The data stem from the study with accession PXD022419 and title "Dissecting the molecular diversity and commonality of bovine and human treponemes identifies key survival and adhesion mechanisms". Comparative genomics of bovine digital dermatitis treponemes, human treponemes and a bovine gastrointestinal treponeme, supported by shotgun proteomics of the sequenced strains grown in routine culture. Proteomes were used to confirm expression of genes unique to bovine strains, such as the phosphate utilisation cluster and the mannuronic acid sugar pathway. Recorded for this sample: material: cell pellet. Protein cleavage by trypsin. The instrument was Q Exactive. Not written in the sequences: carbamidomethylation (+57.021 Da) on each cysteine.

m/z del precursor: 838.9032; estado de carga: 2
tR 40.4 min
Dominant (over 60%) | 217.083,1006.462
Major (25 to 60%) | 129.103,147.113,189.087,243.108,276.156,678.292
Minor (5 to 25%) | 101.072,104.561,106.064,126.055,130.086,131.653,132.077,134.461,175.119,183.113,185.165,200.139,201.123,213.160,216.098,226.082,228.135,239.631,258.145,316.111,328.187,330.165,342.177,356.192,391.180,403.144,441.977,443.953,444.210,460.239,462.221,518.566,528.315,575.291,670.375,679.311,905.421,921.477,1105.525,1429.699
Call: SEINQVTNITDADEK
Reliability: 99%
Elemental formula: C68H113N19O30 | Explained intensity: 70% | Cleavages seen: 11 of 14 | Protein match: Protein RecA (recA, A0AA87NQ37) | Position in protein: 6-20
Peaks accounted for:
- 147.113: y1
- 276.156: y2
- 391.180: y3
- 462.221: y4
- 678.292: y6
- 905.421: y8
- 1006.462: y9
- 1105.525: y10
- 217.083: b2
- 330.165: b3
- 444.210: b4
- 129.103: y1-18
- 130.086: y1-17
- 258.145: y2-18
- 189.087: a2
- 183.113: int(VT-18)
- 200.139: int(IN-28)
- 201.123: int(VT)
- 216.098: int(TN)
- 228.135: int(IN)
- 243.108: int(NQ)
- 316.111: int(ADE)
- 342.177: int(NQV)
- 356.192: int(INQ)
- 403.144: int(TDAD)
- 101.072: imm(Q)